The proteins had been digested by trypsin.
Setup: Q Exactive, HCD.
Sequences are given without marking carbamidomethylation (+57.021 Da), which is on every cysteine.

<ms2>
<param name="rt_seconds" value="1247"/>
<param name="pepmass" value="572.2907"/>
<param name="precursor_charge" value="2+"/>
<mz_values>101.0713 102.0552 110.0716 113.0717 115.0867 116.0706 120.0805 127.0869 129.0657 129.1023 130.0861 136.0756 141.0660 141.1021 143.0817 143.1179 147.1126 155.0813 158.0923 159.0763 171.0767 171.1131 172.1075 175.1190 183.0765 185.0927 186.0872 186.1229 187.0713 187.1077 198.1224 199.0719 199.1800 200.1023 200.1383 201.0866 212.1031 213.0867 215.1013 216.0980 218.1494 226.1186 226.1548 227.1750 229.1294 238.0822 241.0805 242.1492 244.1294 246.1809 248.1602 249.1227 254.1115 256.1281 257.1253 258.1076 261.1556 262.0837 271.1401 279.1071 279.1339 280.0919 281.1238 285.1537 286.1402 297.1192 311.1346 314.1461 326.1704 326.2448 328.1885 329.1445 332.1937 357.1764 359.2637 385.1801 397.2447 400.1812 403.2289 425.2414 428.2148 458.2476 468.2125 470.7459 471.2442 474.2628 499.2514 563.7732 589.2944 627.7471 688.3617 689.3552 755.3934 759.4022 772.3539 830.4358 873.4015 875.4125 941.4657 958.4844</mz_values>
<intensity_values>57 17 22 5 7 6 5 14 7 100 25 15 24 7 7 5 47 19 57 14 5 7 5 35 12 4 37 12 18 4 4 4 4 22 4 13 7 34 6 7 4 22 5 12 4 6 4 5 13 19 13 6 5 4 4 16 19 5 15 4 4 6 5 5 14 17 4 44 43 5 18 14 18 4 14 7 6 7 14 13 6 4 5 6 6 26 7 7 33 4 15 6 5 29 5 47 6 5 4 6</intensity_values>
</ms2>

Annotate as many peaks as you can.
y1+ 147.1126 | y2+ 261.1556 | y3+ 332.1937 | y4+ 403.2289 | y5+ 474.2628 | y6+ 589.2944 | y7+ 688.3617 | y8+ 759.4022 | y9+ 830.4358 | y10+ 958.4844 | b2+ 186.0872 | b3+ 314.1461 | b4+ 385.1801 | y1-H2O+ 129.1023 | y1-NH3+ 130.0861 | y2-NH3+ 244.1294 | y10-NH3+ 941.4657 | y10-H2O++ 470.7459 | b3-NH3+ 297.1192 | a2+ 158.0923 | precursor-NH3++ 563.7732 | int. AAV 242.1492 | int. AAN 257.1253 | int. DAA 258.1076 | int. AQA 271.1401 | int. AVD 286.1402 | int. DAAA 329.1445 | int. AAVD 357.1764 | Q immonium 101.0713 | y10-H2O++ iso1 471.2442

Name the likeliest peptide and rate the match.
NAQAAVDAAANK, 99%

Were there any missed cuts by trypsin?
There are none.

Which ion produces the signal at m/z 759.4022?
The ion observed at m/z 759.4022 is y8+. It represents the last 8 residues (AVDAAANK), charge 1+.